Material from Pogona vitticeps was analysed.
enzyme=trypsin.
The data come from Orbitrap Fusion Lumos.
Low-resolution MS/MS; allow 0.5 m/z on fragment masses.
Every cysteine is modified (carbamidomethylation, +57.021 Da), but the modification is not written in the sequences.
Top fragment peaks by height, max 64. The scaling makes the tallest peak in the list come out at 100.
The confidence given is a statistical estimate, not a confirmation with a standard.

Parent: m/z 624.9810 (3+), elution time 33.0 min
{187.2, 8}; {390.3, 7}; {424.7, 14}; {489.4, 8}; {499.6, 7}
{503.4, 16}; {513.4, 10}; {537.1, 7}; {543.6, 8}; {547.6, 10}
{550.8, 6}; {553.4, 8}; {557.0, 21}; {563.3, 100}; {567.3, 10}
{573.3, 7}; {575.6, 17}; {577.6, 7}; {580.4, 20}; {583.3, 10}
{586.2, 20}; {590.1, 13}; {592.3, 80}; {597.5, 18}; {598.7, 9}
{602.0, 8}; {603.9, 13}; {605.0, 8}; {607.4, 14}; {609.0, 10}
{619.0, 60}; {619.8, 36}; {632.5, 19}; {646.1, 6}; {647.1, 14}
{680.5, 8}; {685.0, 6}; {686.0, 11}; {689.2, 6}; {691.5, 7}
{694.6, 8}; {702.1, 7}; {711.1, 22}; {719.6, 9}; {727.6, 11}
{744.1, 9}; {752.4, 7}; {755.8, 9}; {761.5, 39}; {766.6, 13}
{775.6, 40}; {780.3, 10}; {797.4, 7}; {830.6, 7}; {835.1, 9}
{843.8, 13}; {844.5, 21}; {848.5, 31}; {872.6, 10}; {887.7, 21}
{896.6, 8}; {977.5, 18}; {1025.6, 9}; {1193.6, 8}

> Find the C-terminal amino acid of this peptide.
Lysine (K)

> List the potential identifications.
VSHEKVSEESEELRSK 99%

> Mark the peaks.
b2 = 187.2, y3 = 390.3, y8^2 = 489.4, y4 = 503.4, b9^2 = 513.4, a5 = 553.4, b10^2 = 557.0, y14^3 or b5-H2O = 563.3, y15^3 = 592.3, y10^2 = 597.5, parent-H2O^3 = 619.0, y5 = 632.5, y11^2 = 647.1, b6 = 680.5, b12^2 = 686.0, y12-H2O^2 = 702.1, y12^2 = 711.1, y6 = 761.5, y13-H2O^2 = 766.6, y13^2 = 775.6, y7-H2O = 830.6, y14-H2O^2 = 835.1, y14^2 = 843.8, y7 = 848.5, y15^2 = 887.7, b8 = 896.6, y8 = 977.5, b9 = 1025.6, y10 = 1193.6

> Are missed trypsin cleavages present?
The enzyme failed to cut after K5 and R14, giving a count of 2.

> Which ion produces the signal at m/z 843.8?
m/z 843.8 = y14^2; the last 14 residues (HEKVSEESEELRSK), charge 2+.

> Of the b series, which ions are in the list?
b2, b6, b8, b9, b10 and b12.